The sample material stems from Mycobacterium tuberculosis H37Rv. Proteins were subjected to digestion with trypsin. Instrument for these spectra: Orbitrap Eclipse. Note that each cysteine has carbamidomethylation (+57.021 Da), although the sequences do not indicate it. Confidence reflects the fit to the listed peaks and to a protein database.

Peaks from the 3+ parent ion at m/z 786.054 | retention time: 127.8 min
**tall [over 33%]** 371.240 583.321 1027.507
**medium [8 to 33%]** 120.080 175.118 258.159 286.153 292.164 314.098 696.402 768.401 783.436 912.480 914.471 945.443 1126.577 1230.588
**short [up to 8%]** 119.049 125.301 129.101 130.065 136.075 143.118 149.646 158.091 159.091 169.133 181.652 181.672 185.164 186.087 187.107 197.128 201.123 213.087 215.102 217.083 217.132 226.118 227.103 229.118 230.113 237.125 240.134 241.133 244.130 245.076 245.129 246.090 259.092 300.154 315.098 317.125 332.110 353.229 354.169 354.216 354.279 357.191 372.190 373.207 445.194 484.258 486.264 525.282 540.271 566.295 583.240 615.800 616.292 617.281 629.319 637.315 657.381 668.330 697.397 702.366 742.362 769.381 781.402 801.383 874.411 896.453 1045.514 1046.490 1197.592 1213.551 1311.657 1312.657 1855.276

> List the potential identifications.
{"WVASVEELMNAVDESIPDPVR": 0.99}

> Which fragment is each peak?
* 175.118 = y1 +R
* 371.240 = y3 +PV
* 486.264 = y4 +D
* 583.321 = y5 +P
* 292.164 = y5(2+)
* 696.402 = y6 +I
* 783.436 = y7 +S
* 912.480 = y8 +E
* 1027.507 = y9 +D
* 1126.577 = y10 +V
* 1197.592 = y11 +A
* 1311.657 = y12 +N
* 286.153 = b2 +WV
* 357.191 = b3 +A
* 801.383 = b7
* 914.471 = b8 +L
* 1045.514 = b9 +M
* 1230.588 = b11 +NA
* 158.091 = y1-NH3
* 353.229 = y3-H2O
* 354.216 = y3-NH3
* 566.295 = y5-NH3
* 769.381 = y14-H2O(2+)
* 525.282 = b5-H2O
* 896.453 = b8-H2O
* 1213.551 = b11-NH3
* 258.159 = a2
* 169.133 = internal PV-CO
* 186.087 = internal NA
* 187.107 = internal SV
* 197.128 = internal PV
* 201.123 = internal SI
* 213.087 = internal PD
* 215.102 = internal VD
* 217.083 = internal ES
* 229.118 = internal VE
* 245.076 = internal DE
* 246.090 = internal MN
* 259.092 = internal EE
* 314.098 = internal DES-H2O
* 332.110 = internal DES
* 445.194 = internal SVEE
* 159.091 = immonium W
* 1312.657 = y12 isotope

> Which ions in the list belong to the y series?
y1, y3, y4, y5, y6, y7, y8, y9, y10, y11 and y12.

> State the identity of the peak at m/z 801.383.
m/z 801.383: b7, the first 7 residues (WVASVEE), charge 1+.

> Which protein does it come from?
Elongation factor Tu (tuf, P9WNN1), residues 186 to 206.